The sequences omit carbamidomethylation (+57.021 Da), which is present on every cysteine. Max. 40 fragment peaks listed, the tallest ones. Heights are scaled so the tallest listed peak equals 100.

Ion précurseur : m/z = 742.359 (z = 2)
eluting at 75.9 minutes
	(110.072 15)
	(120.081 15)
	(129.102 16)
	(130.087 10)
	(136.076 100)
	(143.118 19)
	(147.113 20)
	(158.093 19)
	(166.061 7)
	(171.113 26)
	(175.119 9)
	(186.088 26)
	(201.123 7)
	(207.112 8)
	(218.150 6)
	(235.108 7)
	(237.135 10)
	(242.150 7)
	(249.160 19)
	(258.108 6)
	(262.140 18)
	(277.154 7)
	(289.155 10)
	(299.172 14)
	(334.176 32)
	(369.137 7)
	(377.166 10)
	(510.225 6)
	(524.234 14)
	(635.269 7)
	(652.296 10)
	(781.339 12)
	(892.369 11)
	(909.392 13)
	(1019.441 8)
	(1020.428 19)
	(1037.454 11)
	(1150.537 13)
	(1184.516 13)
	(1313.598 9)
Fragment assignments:
147.113	y1
262.140	y2
377.166	y3
524.234	y4
652.296	y5
781.339	y6
909.392	y7
1037.454	y8
1150.537	y9
1313.598	y10
171.113	b2
334.176	b3
129.102	y1-H2O
130.087	y1-NH3
635.269	y5-NH3
892.369	y7-NH3
1019.441	y8-H2O
1020.428	y8-NH3
510.225	y8-H2O^2+
143.118	a2
207.112	int AY-CO
235.108	int AY
242.150	int LQ
249.160	int YL-CO
258.108	int QE
277.154	int YL
120.081	F immonium
136.076	Y immonium
Rank 1: VAYLQQEQFDDK
Assignment confidence: very strong
Bond coverage: 10 of 11
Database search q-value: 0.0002
Protein: Isoform b of Golgi apparatus protein 1 homolog (F14E5.2, Q19459-2)
Residues: 754-765
Protein's organism: Caenorhabditis elegans
Order not fixed by the main ion series: V1-A2

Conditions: Species in the dataset: Caenorhabditis elegans and Homo sapiens. The protease here was trypsin. The mass spectrometer used was Q Exactive HF, with HCD as the fragmentation method.